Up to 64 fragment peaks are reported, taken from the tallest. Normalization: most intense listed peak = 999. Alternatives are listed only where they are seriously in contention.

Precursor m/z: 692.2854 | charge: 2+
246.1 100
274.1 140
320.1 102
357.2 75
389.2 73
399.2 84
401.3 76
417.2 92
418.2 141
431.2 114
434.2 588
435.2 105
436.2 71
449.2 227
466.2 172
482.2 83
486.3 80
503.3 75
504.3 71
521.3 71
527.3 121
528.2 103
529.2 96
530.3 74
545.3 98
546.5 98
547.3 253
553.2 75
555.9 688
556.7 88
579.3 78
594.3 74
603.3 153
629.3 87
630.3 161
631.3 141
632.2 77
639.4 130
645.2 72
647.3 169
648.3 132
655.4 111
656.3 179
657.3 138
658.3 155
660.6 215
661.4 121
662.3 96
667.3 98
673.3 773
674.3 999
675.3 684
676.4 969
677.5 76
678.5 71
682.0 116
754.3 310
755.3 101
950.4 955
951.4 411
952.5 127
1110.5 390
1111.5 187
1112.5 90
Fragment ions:
| m/z | ion |
|---|---|
| 482.2 | y3 +M(+15.99)C(+57.02)R |
| 553.2 | y4 +A |
| 667.3 | y5 +N |
| 754.3 | y6 +S |
| 950.4 | y8 +PV |
| 1110.5 | y9 +C(+57.02) |
| 555.9 | y9++ |
| 274.1 | b2 +C(+71.04)V |
| 434.2 | b3 +C(+57.02) |
| 630.3 | b5 +PV |
| 246.1 | a2 |
| 503.3 | a4 |
| 435.2 | b3 13C |
| 755.3 | y6 13C |
| 951.4 | y8 13C |
| 1111.5 | y9 13C |
Plausible peptides:
  C(+71.04)VC(+57.02)PVSNAM(+15.99)C(+57.02)R - 0.70
Measured neutral mass: 1382.556 Da

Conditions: The origin of the sample is Homo sapiens. The sample: material: carotid atherosclerotic plaque tissue; clinical group: carotid atherosclerosis; method: SDS-PAGE in-gel tryptic digest, label-free LC-MS/MS; fraction: gel band 7. The digest was prepared with trypsin. Ion dissociation was performed by CID. Low-resolution MS/MS; allow 0.5 m/z on fragment masses.